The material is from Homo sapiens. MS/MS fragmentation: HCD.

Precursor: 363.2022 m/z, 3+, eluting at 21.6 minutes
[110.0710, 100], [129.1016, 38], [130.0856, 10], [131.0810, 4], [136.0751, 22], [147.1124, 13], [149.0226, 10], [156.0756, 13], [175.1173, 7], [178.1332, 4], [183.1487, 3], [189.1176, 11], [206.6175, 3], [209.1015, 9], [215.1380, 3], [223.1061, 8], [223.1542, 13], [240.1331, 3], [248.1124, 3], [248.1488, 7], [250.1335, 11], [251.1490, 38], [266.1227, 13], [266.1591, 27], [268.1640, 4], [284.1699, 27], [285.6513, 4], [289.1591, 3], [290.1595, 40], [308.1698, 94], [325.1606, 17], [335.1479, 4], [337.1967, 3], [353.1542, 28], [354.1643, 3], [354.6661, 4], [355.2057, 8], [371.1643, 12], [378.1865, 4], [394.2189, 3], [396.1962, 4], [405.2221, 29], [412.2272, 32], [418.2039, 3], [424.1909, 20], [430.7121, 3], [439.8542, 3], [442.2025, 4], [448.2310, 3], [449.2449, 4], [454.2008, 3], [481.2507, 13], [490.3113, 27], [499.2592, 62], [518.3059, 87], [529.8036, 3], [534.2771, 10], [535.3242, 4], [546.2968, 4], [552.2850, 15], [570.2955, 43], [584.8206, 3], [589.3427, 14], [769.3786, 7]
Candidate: HLGPLASGAHK - 99%
Mods: none
Calculated mass: 1086.5934 Da
Bonds covered: 9 of 10
Observed mass: 1086.585 Da
Fragment ions:
H immonium: 110.0710
y1-H2O: 129.1016
y1-NH3: 130.0856
y1: 147.1124
y4^2: 206.6175
int(AH): 209.1015
a2: 223.1542
y5^2: 250.1335
b2: 251.1490
int(GAH): 266.1227
y2-H2O: 266.1591
int(LGP): 268.1640
y2: 284.1699
y6^2: 285.6513
b3-H2O: 290.1595
b3: 308.1698
y3-H2O: 337.1967
int(SGAH): 353.1542
y3: 355.2057
y4-H2O: 394.2189
b4: 405.2221
y4: 412.2272
y5-H2O: 481.2507
a5: 490.3113
y5: 499.2592
b5: 518.3059
y6-H2O: 552.2850
y6: 570.2955
b6: 589.3427